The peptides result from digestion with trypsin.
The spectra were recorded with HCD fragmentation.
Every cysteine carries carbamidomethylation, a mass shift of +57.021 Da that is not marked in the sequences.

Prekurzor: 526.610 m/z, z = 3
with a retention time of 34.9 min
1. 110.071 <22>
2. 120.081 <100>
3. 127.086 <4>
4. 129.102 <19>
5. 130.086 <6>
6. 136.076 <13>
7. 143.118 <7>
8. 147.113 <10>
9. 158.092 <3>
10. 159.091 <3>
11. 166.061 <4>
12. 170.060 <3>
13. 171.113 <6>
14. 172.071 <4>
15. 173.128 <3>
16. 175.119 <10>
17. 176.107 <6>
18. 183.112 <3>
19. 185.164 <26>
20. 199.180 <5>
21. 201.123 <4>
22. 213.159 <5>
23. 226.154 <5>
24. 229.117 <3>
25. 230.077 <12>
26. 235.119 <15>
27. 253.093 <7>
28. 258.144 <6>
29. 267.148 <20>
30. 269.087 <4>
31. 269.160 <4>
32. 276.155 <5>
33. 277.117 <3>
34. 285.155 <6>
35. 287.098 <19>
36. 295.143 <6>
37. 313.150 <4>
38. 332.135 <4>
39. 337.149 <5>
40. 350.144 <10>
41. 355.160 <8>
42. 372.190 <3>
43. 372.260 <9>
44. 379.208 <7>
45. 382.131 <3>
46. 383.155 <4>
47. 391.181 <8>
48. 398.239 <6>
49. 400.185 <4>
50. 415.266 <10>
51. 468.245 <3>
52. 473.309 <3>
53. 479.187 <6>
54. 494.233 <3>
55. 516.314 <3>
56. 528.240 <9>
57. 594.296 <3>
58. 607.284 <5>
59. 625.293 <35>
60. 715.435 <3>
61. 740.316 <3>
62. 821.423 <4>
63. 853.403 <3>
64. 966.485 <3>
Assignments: {"147.113": "y1", "276.155": "y2", "391.181": "y3", "528.240": "y4", "625.293": "y5", "313.150": "y5²⁺", "740.316": "y6", "853.403": "y7", "966.485": "y8", "213.159": "b2", "129.102": "y1-H2O", "130.086": "y1-NH3", "258.144": "y2-H2O", "607.284": "y5-H2O", "185.164": "a2", "285.155": "int. NGL", "287.098": "int. DNG", "350.144": "int. DPH", "398.239": "int. NGLL", "400.185": "int. LDNG", "479.187": "int. PHDE", "110.071": "Imm-H"}
ID: VLDNGLLIDPHDEK, 0.99
Elemental formula: C69H112N18O24
Intensity explained: 40%
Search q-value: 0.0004
Observed mass: 1576.808 Da